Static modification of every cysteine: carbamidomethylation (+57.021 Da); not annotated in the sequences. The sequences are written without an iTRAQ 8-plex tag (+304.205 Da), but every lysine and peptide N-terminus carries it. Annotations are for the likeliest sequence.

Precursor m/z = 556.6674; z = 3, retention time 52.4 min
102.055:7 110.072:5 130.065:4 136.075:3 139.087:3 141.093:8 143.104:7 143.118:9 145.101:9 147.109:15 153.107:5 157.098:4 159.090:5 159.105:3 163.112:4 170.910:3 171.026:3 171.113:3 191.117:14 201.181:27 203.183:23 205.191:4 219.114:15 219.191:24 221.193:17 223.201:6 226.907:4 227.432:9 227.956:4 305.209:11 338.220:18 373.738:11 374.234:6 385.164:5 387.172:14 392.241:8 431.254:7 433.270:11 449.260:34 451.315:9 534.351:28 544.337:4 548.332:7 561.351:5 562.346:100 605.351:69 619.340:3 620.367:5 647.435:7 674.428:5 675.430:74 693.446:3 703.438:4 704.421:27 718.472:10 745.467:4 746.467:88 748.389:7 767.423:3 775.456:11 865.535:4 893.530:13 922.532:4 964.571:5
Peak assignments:
ion	m/z
y1	451.315
y2	548.332
y3	605.351
y4	704.421
y5	775.456
y6	922.532
b1	392.241
b2	449.260
b3	562.346
b4	675.430
b5	746.467
b6	893.530
b7	964.571
b2-18	431.254
b3-18	544.337
a3	534.351
a4	647.435
a5	718.472
a6	865.535
internal GI-28	143.118
internal GI	171.113
intact tag	305.209
Sequence: SGILAFAVGN[-17.0265]K (confidence 75%); or none of these (confidence 25%)

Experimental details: Sample source (organism): Capra hircus. The sample: strain: Anhui white goat; material: ovary; itraq mix: prepubertal and pubertal ovaries. The proteins had been digested by trypsin. What were the spectra measured on? Q Exactive HF.